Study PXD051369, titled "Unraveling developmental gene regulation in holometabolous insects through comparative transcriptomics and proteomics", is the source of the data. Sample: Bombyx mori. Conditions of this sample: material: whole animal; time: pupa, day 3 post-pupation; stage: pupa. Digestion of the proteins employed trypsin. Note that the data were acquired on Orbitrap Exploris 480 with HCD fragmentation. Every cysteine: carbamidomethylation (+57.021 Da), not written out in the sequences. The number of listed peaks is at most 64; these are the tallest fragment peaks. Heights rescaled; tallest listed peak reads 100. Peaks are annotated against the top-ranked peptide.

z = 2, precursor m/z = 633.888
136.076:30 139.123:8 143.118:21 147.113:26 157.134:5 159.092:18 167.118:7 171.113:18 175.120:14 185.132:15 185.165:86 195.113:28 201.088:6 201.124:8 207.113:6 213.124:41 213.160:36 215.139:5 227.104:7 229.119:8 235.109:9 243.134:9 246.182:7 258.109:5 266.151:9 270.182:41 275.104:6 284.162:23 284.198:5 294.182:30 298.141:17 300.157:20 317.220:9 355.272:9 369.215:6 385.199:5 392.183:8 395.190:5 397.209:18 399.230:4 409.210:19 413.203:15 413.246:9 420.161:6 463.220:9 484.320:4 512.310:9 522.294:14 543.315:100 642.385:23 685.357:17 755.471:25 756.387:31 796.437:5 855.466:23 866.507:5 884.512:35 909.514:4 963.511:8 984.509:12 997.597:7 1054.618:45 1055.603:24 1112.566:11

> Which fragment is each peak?
mz,ion
147.113,y1 +K
246.182,y2 +V
317.220,y3 +A
543.315,y5 +PE
642.385,y6 +V
755.471,y7 +L
884.512,y8 +E
997.597,y9 +L
1054.618,y10 +G
213.160,b2 +VL
270.182,b3 +G
512.310,b5 +LE
866.507,y8-H2O
185.165,a2
143.118,int. LG-CO
171.113,int. LG
201.088,int. EA
215.139,int. LE-CO
227.104,int. PE
243.134,int. LE
284.198,int. LGL
298.141,int. PEA
300.157,int. GLE
397.209,int. VPEA

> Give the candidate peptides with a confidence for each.
- VLGLELVPEAVK [high]

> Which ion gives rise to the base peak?
The ion observed at m/z 543.315 is y5. It represents the last 5 residues (PEAVK), charge 1+.

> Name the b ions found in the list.
b2, b3 and b5.

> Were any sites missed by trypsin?
No missed sites.